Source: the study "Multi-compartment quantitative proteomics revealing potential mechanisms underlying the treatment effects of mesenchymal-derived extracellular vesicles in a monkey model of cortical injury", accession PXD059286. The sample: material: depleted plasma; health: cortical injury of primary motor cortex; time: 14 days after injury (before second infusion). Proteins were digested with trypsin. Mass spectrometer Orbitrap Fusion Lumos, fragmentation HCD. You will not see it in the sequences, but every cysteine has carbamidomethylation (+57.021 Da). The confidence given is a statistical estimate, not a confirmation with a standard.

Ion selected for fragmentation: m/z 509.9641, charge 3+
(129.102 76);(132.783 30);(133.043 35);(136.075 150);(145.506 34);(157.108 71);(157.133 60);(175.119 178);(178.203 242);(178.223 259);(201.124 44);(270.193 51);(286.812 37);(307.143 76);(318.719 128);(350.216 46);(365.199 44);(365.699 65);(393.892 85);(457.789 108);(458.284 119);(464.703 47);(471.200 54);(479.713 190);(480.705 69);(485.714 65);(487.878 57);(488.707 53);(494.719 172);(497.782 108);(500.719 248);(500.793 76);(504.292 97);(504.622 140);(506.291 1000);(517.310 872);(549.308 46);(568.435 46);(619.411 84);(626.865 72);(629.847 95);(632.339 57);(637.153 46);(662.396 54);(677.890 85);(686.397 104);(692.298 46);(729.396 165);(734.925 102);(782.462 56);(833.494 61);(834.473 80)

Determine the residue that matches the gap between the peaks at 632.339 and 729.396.
Difference 97.057, in line with proline (P) (residue mass 97.053).

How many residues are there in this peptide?
The peptide is 13 residues long.

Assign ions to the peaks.
mz,ion
506.29,b8^2+
517.31,y5
175.12,y1
729.40,y7
136.08,immonium Y
504.62,precursor-NH3^3+ isotope
318.72,b5^2+
497.78,b8-NH3^2+
686.40,y12^2+
504.29,precursor-NH3^3+
629.85,y11^2+
619.41,b5-NH3
626.87,b11^2+
157.11,y1-H2O
632.34,y6
782.46,b6-NH3
270.19,b2
350.22,b3-NH3
365.20,y7^2+

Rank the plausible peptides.
RIPLRYPN(deam)AGLTR [firm]

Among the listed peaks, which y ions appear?
y1, y5, y6, y7, y11 and y12.

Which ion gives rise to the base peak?
Peak m/z 506.291 -> b8^2+: the first 8 residues (RIPLRYPN), charge 2+.

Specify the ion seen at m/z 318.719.
That peak, m/z 318.719, is b5^2+: the first 5 residues (RIPLR), charge 2+.

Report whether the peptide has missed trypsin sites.
Cleavage did not occur after R1 and R5; the total is 2.